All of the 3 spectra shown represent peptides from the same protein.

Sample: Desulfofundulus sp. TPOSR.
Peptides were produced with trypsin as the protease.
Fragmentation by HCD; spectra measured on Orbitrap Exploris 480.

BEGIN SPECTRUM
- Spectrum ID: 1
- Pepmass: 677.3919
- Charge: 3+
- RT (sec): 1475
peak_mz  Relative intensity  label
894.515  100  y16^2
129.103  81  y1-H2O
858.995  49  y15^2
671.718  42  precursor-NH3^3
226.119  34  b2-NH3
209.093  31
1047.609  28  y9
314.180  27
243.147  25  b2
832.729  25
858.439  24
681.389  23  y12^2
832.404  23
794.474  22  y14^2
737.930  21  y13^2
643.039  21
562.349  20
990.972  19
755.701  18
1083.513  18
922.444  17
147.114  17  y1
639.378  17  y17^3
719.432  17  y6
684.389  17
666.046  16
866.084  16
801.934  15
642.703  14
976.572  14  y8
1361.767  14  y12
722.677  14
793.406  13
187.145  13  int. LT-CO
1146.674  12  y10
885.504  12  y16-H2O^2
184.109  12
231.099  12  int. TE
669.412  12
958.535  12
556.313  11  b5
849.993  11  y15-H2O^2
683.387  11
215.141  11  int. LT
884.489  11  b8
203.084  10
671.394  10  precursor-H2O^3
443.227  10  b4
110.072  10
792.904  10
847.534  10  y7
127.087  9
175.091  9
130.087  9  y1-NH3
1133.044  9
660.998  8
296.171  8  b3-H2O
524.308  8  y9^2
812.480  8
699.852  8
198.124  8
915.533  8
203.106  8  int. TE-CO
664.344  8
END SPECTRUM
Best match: NKAELISQVAEKTELTKK
Match confidence: 99%
Lower-ranked matches: none in contention

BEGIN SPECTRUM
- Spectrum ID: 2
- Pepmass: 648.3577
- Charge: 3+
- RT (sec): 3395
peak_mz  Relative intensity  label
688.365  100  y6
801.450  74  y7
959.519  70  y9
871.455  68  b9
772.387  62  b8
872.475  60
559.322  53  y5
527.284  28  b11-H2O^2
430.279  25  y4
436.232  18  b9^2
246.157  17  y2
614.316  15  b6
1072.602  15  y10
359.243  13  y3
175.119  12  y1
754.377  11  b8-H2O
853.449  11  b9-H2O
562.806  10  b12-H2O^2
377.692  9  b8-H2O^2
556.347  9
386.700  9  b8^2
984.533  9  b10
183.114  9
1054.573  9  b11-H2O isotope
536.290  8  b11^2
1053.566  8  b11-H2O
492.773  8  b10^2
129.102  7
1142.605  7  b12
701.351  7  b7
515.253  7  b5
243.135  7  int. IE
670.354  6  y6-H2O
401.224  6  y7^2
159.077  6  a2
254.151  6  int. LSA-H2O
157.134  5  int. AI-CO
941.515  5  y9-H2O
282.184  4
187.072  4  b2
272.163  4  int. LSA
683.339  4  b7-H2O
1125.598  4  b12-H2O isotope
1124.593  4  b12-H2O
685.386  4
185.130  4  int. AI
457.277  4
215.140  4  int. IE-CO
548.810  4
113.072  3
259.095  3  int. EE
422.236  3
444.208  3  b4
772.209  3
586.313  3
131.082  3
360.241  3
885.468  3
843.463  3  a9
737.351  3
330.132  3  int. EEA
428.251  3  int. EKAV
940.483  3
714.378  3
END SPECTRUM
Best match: DAEKAVSAVLSAIEEALAR
Match confidence: 99%
Lower-ranked matches: none in contention

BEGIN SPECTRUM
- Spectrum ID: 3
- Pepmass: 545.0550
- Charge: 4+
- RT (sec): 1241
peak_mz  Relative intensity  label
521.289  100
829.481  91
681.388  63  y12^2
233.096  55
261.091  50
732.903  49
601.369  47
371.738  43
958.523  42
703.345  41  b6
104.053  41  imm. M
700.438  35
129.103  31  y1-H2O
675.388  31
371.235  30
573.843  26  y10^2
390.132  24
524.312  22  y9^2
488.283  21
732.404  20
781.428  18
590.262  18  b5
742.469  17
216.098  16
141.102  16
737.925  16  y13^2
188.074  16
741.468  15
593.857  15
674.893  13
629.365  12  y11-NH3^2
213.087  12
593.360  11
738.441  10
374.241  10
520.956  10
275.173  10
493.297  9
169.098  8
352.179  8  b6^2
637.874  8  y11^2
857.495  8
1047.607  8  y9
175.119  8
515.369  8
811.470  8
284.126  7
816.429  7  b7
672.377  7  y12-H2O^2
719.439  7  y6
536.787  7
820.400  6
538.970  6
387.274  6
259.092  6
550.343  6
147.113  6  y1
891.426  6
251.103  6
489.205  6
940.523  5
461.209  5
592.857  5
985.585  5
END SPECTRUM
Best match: M[+15.9949]NKAELISQVAEKTELTKK
Match confidence: 99%
Lower-ranked matches: none in contention
Probable second peptide in the scan: APDYSIKDPEKLVR, charge 3, m/z 544.30; its peaks: b2 169.098, y1 175.119, b3 284.126, y3 387.274, y4 515.369, y6 741.468

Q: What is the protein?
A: DNA-binding protein HU-beta (SAMN02745219_01013, A0A1M6DV52, Desulfofundulus thermosubterraneus).

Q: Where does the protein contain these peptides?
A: MNKAELISQVAEKTELTKK (1-19), NKAELISQVAEKTELTKK (2-19), DAEKAVSAVLSAIEEALAR (20-38).

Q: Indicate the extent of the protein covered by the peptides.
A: covered=38; length=92 residues; coverage=41%